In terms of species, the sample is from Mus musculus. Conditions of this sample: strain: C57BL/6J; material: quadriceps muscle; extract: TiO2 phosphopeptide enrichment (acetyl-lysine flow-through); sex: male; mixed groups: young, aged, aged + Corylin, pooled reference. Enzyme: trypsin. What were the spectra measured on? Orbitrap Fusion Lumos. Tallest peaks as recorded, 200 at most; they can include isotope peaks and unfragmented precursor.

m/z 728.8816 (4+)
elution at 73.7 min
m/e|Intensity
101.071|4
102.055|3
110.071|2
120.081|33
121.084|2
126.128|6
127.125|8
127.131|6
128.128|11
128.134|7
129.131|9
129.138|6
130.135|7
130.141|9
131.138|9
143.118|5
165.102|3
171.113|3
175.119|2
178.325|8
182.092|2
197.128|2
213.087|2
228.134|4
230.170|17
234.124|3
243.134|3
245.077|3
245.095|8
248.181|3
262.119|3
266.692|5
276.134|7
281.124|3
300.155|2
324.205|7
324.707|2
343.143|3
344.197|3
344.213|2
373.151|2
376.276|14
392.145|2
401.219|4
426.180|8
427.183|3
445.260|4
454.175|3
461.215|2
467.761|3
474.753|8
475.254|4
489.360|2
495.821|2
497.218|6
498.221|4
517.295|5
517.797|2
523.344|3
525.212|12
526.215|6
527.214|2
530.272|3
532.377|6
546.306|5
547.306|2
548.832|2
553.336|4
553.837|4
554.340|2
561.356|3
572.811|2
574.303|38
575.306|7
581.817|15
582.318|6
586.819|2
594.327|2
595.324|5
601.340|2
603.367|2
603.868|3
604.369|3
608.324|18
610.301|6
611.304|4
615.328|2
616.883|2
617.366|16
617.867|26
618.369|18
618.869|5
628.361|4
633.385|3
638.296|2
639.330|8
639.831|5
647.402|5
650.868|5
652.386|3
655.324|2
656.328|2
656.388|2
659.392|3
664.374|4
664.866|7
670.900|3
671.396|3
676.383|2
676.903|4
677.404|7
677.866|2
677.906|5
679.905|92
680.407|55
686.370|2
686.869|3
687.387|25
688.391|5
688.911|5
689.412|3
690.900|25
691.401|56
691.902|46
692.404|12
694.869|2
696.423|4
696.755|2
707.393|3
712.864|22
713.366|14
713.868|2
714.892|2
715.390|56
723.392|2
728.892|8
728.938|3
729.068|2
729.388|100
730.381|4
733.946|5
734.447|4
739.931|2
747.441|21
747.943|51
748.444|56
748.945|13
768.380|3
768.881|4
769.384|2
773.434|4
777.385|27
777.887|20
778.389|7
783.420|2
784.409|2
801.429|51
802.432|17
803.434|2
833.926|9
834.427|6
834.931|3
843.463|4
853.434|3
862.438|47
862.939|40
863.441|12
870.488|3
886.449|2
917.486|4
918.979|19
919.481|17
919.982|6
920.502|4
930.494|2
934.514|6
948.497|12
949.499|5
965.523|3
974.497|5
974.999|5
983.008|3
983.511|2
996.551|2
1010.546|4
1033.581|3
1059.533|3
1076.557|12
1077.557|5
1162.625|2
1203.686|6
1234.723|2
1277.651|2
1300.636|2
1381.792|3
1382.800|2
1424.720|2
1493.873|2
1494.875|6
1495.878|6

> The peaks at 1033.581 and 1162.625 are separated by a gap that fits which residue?
The observed gap, 129.044, agrees with the residue mass of glutamate (E), 129.043.

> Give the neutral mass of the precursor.
Taking the proton mass 1.00728 off the m/z and then multiplying by 4 gives 2911.497 Da.

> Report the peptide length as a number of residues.
The peptide has 21 residues.

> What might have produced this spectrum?
[TMT6plex]-NTEINFQLGIEFDEVTADDRK[TMT6plex]
Assignment confidence: 0.99

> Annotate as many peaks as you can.
376.276 → y1
532.377 → y2
266.692 → y2^2
647.402 → y3
324.205 → y3^2
934.514 → y6
467.761 → y6^2
1033.581 → y7
517.295 → y7^2
1162.625 → y8
581.817 → y8^2
1277.651 → y9
639.330 → y9^2
1424.720 → y10
712.864 → y10^2
777.385 → y11^2
833.926 → y12^2
862.438 → y13^2
918.979 → y14^2
983.008 → y15^2
344.213 → b1
445.260 → b2
574.303 → b3
687.387 → b4
801.429 → b5
948.497 → b6
1076.557 → b7
917.486 → y6-17
572.811 → y8-18^2
768.380 → y11-18^2
853.434 → y13-18^2
974.497 → y15-17^2
783.420 → b5-18
784.409 → b5-17
930.494 → b6-18
1059.533 → b7-17
546.306 → a3
659.392 → a4
773.434 → a5
920.502 → a6
300.155 → GIE internal
392.145 → EFD internal
101.071 → imm Q
102.055 → imm E
120.081 → imm F
230.170 → tag ion
126.128 → reporter ion
127.125 → reporter ion
127.131 → reporter ion
128.128 → reporter ion
128.134 → reporter ion
129.131 → reporter ion
129.138 → reporter ion
130.135 → reporter ion
130.141 → reporter ion
131.138 → reporter ion
121.084 → imm F 13C
324.707 → y3^2 13C
517.797 → y7^2 13C
547.306 → a3 13C
575.306 → b3 13C
582.318 → y8^2 13C
639.831 → y9^2 13C
688.391 → b4 13C
713.366 → y10^2 13C
713.868 → y10^2 13C2
768.881 → y11-18^2 13C
769.384 → y11-18^2 13C2
777.887 → y11^2 13C
778.389 → y11^2 13C2
802.432 → b5 13C
803.434 → b5 13C2
834.427 → y12^2 13C
834.931 → y12^2 13C2
862.939 → y13^2 13C
863.441 → y13^2 13C2
919.481 → y14^2 13C
919.982 → y14^2 13C2
949.499 → b6 13C
974.999 → y15-17^2 13C
983.511 → y15^2 13C
1077.557 → b7 13C

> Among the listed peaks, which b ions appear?
b1, b2, b3, b4, b5, b6 and b7.

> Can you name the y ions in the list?
y1, y2, y3, y6, y7, y8, y9, y10, y11, y12, y13, y14 and y15.

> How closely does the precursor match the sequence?
theoretical_mz=728.8815; error=+0.1 ppm.